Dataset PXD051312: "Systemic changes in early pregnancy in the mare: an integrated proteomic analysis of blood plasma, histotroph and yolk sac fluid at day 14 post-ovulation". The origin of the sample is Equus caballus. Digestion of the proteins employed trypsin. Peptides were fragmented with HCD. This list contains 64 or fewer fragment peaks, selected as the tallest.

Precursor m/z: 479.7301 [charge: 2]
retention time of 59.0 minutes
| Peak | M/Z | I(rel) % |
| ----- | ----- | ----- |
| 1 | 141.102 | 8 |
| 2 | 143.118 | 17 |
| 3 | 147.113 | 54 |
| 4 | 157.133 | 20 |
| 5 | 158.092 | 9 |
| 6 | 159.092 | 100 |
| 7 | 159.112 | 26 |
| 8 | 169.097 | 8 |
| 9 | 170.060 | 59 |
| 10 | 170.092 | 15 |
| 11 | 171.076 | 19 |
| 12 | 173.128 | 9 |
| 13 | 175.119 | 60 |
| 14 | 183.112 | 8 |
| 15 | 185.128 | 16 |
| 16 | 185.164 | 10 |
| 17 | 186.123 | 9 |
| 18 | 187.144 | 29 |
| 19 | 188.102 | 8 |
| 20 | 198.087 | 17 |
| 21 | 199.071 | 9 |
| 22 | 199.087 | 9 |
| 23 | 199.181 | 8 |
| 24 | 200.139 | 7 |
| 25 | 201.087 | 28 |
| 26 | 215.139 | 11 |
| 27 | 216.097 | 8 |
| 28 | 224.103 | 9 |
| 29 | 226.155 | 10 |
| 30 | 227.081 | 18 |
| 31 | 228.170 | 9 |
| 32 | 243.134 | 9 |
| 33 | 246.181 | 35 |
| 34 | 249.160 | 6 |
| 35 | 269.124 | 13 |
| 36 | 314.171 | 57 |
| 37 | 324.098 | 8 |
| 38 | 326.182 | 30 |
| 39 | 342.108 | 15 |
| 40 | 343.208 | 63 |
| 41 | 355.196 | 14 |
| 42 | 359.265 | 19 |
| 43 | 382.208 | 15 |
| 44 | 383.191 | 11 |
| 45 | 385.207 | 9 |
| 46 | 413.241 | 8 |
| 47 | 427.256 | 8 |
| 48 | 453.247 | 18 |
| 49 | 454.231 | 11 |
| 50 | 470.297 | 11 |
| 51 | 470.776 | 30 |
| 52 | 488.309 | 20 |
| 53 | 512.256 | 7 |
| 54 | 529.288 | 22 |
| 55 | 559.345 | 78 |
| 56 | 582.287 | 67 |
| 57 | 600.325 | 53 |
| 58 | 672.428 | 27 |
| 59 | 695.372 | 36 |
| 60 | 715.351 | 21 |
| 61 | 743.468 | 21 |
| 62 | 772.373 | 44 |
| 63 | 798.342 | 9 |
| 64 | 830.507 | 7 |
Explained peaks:
158.092 y1-17
159.092 W immonium
175.119 y1
326.182 y3-17
343.208 y3
512.256 y4-17
529.288 y4
600.325 y5
715.351 y6
772.373 y7
Peptide: WGDAWPAR
Confidence in the match: confident, 99%
Modified residues: none | Chemical formula: C45H59N13O11 | Monoisotopic mass: 957.4457 Da | Intensity explained: 29% | Protein: Ribonuclease T2 (RNASET2, F6XNT7) | Taxon: Equus caballus | Precursor neutral mass: 957.446 Da | Order not fixed by the main ion series: P6-A7
Probable second peptide in the scan: QSALAELVK (2+), giving y1 147.113, b2 216.097, y2 246.181, y3 359.265, y4 488.309, y5 559.345, y6 672.428, y7 743.468